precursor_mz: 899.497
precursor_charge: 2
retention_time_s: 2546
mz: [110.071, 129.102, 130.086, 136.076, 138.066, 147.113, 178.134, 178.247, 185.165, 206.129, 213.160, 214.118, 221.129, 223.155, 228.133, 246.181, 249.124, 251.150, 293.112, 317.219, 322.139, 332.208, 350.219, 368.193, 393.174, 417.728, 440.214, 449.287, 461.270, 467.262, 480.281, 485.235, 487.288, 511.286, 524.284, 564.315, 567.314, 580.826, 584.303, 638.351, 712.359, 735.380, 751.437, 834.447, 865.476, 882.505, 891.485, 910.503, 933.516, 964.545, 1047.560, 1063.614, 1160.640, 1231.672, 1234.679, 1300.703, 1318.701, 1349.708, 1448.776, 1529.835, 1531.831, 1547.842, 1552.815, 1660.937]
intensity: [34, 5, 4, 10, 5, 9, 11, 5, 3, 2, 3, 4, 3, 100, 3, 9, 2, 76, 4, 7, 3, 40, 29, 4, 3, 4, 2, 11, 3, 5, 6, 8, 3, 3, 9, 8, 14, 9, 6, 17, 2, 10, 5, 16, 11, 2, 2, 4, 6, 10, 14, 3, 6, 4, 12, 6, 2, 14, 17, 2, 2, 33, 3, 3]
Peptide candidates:
#1 HIVVNGS[Formyl]VVNIASYAVK - strong, 85%
Modified residues: formylation on S7 | Elemental formula: C81H132N22O24 | Matched intensity: 86% | Protein: Small ribosomal subunit protein uS4 (rpsD, A0A0H5BM77) | Position in protein: 118-134 | Precursor neutral mass: 1796.979 Da
Fragment annotation: 223.155 (a2), 251.150 (b2), 332.208 (b3-H2O), 110.071 (H immonium), 1547.842 (y15), 350.219 (b3), 638.351 (y6), 1448.776 (y14), 834.447 (b8), 567.314 (y5), 1047.560 (b10), 1349.708 (y13), 865.476 (y8), 449.287 (b4), 964.545 (y9), 136.076 (Y immonium), 735.380 (b7), 246.181 (y2), 580.826 (b11^2), 147.113 (y1), 524.284 (b10^2), 317.219 (y3), 933.516 (b9), 1300.703 (b13-H2O), 480.281 (y4), 1160.640 (b11), 129.102 (y1-H2O), 467.262 (b9^2), 751.437 (y7), 214.118 (internal-VN), 1231.672 (b12), 130.086 (y1-NH3), 417.728 (b8^2), 185.165 (internal-IV-CO), 1660.937 (y16), 1063.614 (y10), 393.174 (internal-ASYA), 1552.815 (b15), 322.139 (internal-ASY), 213.160 (internal-IV), 228.133 (internal-NI), 1318.701 (b13), 1529.835 (y15-H2O)

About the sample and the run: Sample organism: Prevotella intermedia ATCC 25611 = DSM 20706. Sample details: strain: ATCC 25611. Digestion enzyme: trypsin. The data come from Orbitrap Fusion Lumos.